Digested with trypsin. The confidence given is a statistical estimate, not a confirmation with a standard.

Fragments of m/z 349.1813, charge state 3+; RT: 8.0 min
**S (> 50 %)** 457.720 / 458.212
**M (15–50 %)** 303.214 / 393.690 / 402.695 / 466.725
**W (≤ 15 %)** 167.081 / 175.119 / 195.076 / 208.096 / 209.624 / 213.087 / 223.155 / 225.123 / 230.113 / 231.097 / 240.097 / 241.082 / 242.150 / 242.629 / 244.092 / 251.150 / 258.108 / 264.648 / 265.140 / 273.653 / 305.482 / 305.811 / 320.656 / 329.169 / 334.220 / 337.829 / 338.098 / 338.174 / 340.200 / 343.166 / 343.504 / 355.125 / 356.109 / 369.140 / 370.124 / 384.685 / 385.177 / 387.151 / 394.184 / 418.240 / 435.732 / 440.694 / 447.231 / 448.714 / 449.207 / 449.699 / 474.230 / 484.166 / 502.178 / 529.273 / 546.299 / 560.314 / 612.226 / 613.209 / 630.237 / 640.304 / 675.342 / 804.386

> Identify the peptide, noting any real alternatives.
IQEEQDKR
Match confidence: near certain
Not ruled out: nothing close

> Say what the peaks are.
458.212 y7-17^2 | 457.720 y7-18^2 | 303.214 y2 | 393.690 y6-18^2 | 402.695 y6^2 | 466.725 y7^2 | 675.342 y5 | 175.119 y1 | 329.169 y5-18^2 | 546.299 y4 | 418.240 y3 | 242.150 b2 | 265.140 y4-17^2 | 338.174 y5^2 | 273.653 y4^2 | 240.097 int. QE-18 | 394.184 y6-17^2 | 804.386 y6 | 258.108 int. QE | 369.140 int. QEE-18 | 264.648 y4-18^2 | 225.123 b2-17 | 387.151 int. QEE | 230.113 int. QE-28 | 529.273 y4-17 | 244.092 int. QD | 343.504 p-17^3 | 502.178 int. EEQD | 209.624 y3^2

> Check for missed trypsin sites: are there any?
The count is 1, after K7.

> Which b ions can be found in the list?
b2.

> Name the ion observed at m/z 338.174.
For m/z 338.174, the assignment is y5^2: the last 5 residues (EQDKR), charge 2+.